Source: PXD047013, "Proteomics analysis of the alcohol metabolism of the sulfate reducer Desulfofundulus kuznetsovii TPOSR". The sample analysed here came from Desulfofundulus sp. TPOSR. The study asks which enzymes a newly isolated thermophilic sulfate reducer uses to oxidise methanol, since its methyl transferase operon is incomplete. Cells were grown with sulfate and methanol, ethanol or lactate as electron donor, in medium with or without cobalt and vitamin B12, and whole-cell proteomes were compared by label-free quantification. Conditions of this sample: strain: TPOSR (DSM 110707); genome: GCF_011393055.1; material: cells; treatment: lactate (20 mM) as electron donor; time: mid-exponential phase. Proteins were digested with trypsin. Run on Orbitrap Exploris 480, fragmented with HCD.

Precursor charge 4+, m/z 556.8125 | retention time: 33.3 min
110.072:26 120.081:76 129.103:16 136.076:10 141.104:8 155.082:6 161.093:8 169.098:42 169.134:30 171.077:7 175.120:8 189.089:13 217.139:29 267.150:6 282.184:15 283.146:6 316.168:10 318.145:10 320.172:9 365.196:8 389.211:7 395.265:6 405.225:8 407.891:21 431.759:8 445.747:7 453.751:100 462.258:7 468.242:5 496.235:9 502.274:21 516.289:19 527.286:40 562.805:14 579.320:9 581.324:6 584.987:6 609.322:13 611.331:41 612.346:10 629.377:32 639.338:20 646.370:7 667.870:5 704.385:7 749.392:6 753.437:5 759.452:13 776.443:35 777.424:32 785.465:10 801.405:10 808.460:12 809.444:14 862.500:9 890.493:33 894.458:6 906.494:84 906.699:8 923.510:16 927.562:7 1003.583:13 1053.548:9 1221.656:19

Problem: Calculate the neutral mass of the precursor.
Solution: Evaluating 4 × (m/z − 1.00728) gives 2223.221 Da.

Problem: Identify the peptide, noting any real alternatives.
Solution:
1. IMNIHPALLPAFPGLHAQQR - 99%

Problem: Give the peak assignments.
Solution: 110.072 H immonium | 120.081 F immonium | 141.104 internal-PA-CO | 155.082 internal-PG | 169.098 internal-PA | 175.120 y1 | 217.139 a2 | 282.184 internal-PAL | 316.168 internal-PAF | 320.172 y5^2+ | 365.196 internal-NIH | 389.211 b7^2+ | 395.265 internal-PALL | 405.225 y7^2+ | 407.891 y11^3+ | 445.747 b8^2+ | 453.751 y8^2+ | 496.235 internal-MNIH | 502.274 y4 | 527.286 y9^2+ | 562.805 y10^2+ | 581.324 a5 | 609.322 b5 | 611.331 y11^2+ | 639.338 y5 | 667.870 y12^2+ | 704.385 y19^3+ | 777.424 b7 | 808.460 y15^2+ | 809.444 y7 | 862.500 a8 | 890.493 b8 | 906.494 y8 | 1003.583 b9 | 1221.656 y11

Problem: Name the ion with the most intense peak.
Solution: mz=453.751; ion=y8^2+; description=the last 8 residues (PGLHAQQR), charge 2+

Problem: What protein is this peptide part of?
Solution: Phosphoribosylglycinamide formyltransferase (purN, A0A6N7IV93, Desulfofundulus thermobenzoicus), residues 107 to 126; number of other genes with the same peptide: 1.

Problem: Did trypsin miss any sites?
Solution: No missed sites.

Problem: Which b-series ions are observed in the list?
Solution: b5, b7, b8 and b9.